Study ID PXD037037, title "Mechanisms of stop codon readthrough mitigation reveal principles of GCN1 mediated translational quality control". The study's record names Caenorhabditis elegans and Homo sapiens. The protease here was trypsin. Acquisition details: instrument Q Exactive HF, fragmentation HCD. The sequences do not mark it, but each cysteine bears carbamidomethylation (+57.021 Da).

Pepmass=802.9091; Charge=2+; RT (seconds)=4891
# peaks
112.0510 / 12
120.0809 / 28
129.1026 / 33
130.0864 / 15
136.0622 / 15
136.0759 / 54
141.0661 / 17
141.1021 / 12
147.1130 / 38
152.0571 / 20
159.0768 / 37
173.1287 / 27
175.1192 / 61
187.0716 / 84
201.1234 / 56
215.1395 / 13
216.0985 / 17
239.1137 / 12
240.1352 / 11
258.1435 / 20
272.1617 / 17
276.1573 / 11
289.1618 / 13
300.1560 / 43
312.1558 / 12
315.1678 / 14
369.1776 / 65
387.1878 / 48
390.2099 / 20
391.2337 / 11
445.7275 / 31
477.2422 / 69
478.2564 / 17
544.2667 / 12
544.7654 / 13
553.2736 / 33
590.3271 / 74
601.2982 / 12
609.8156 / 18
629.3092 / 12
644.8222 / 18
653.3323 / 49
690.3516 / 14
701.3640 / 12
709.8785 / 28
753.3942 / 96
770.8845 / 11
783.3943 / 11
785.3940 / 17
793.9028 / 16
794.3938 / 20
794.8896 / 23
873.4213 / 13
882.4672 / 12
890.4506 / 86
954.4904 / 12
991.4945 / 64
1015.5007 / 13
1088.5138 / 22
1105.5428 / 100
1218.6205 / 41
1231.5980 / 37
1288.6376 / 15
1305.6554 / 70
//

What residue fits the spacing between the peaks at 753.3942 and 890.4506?
With a residue mass of 137.0589, histidine (H) matches the gap of 137.0564.

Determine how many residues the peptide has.
Residues: 14.

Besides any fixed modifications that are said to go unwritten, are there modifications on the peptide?
Negative.

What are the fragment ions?
y1 +R (175.1192), y2 +N (289.1618), y3 +T (390.2099), y4 +S (477.2422), y5 +L (590.3271), y6 +Y (753.3942), y7 +H (890.4506), y7++ (445.7275), y8 +T (991.4945), y9 +N (1105.5428), y9++ (553.2736), y10 +L (1218.6205), y10++ (609.8156), y11 +S (1305.6554), y11++ (653.3323), y12++ +I (709.8785), b2 +GE (187.0716), b3 +I (300.1560), b4 +S (387.1878), y7-NH3 (873.4213), y9-NH3 (1088.5138), y9-H2O++ (544.2667), y9-NH3++ (544.7654), y10-NH3++ (601.2982), y11-NH3 (1288.6376), y11-NH3++ (644.8222), y12-NH3++ (701.3640), b4-H2O (369.1776), a2 (159.0768), a3 (272.1617), parent-H2O++ (793.9028), parent-NH3++ (794.3938), internal IS-CO (173.1287), internal IS (201.1234), internal NT (216.0985), internal TH (239.1137), internal SLN (315.1678), imm Y (136.0759), parent-NH3++ iso1 (794.8896)

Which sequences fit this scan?
* GEISLNTHYLSTNR, secure, 99%

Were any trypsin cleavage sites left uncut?
It has none.

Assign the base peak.
m/z 1105.5428, ion y9, the last 9 residues (NTHYLSTNR), charge 1+.